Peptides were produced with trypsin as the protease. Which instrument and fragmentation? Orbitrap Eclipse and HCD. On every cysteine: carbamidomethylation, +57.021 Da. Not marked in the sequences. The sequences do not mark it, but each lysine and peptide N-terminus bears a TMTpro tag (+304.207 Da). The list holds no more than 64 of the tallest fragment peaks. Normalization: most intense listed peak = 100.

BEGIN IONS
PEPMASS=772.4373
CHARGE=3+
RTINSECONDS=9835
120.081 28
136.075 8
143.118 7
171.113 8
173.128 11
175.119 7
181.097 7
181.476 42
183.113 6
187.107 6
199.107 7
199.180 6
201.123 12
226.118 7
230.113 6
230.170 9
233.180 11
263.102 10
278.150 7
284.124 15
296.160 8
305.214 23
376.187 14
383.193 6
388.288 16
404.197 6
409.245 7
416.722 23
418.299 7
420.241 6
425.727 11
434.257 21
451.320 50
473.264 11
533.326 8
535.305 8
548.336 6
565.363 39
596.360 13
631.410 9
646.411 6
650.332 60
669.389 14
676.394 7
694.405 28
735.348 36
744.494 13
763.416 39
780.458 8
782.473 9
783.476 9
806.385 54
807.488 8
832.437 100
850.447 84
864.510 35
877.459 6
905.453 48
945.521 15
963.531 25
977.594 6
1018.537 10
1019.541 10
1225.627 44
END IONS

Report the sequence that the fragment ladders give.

The precursor, m/z 772.4373 with charge state 3+, has neutral mass 2314.290 Da.

y series read C-terminus first; origin at water plus a proton (19.018):
y1 451.320: +432.302 = K(+304.21)
y2 565.363: +114.043 = N
y3 694.405: +129.042 = E
y4 807.488: +113.083 = L/I
y5 864.510: +57.022 = G
y6 977.594: +113.084 = L/I
Taking the last y ion from MH+ leaves 1337.70 = a gap, left open

The b ions, taken from the N-terminus, build up from a proton (1.007):
b1 434.257: +433.250 = E with the terminal +304.21
b2 535.305: +101.048 = T
b3 650.332: +115.027 = D
b4 763.416: +113.084 = L/I
b5 850.447: +87.031 = S
b6 963.531: +113.084 = L/I
b8 1225.627: +262.096 = a gap consistent with D + F, or M + M

Between the cleavages of b 1225.627 and y 977.594, by the precursor mass: 113.08 = L/I

Together the steps give ETDLSL[262.096 Da]LLGLENK, with each open stretch written as its mass. Mass does not tell L from I, so L stands for either.

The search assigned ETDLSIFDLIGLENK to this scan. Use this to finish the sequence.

262.096 = FD (calculated 262.095)
Calculated mass 2314.292 Da; observed 2314.290 Da.

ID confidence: confident
Matched peaks: y1+ = 451.320, y2+ = 565.363, y3+ = 694.405, y4+ = 807.488, y5+ = 864.510, y6+ = 977.594, b1+ = 434.257, b2+ = 535.305, b3+ = 650.332, b4+ = 763.416, b5+ = 850.447, b6+ = 963.531, b8+ = 1225.627, y2-NH3+ = 548.336, y3-H2O+ = 676.394, b5-H2O+ = 832.437, b6-H2O+ = 945.521, int. IG-CO = 143.118, int. IG = 171.113, int. LS-CO = 173.128, int. LS-H2O = 183.113, int. LS = 201.123, int. FD = 263.102, int. IFD = 376.187, F immonium = 120.081, tag ion = 305.214